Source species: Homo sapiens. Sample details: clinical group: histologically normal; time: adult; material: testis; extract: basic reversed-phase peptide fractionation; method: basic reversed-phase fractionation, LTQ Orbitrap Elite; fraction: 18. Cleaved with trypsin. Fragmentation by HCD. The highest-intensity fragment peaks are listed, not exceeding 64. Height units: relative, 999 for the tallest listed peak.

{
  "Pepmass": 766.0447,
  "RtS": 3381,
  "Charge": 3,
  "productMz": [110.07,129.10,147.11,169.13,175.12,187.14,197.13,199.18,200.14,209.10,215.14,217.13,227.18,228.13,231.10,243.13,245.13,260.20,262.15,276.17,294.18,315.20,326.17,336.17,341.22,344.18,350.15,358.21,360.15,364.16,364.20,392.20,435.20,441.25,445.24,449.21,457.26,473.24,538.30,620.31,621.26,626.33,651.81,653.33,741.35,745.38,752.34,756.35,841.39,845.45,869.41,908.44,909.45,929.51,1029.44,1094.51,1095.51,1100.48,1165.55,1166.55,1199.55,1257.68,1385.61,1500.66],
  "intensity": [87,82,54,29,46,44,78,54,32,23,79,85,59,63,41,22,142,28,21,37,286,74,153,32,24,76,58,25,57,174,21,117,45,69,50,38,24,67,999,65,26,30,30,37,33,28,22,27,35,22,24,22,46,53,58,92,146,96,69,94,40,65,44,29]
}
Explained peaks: 147.11 is y1 | 315.20 is y3 | 626.33 is y6 | 741.35 is y7 | 869.41 is y8 | 1029.44 is y9 | 1100.48 is y10 | 1199.55 is y11 | 1385.61 is y13 | 215.14 is b2 | 344.18 is b3 | 457.26 is b4 | 129.10 is y1-H2O | 200.14 is y2-H2O | 197.13 is b2-H2O | 326.17 is b3-H2O | 187.14 is a2 | 341.22 is ILN internal | 110.07 is Imm-H
What it could be: {"LTEILNLNGEVAC[+57.0215]QDSSHPAK": "99%"}
Molecular formula: C96H158N28O35S
Calculated monoisotopic mass: 2295.1165 Da
Precursor error: -1.8 ppm
Order not fixed by the main ion series: L1-T2, L5-N8, G9-E10, S16-H18, P19-A20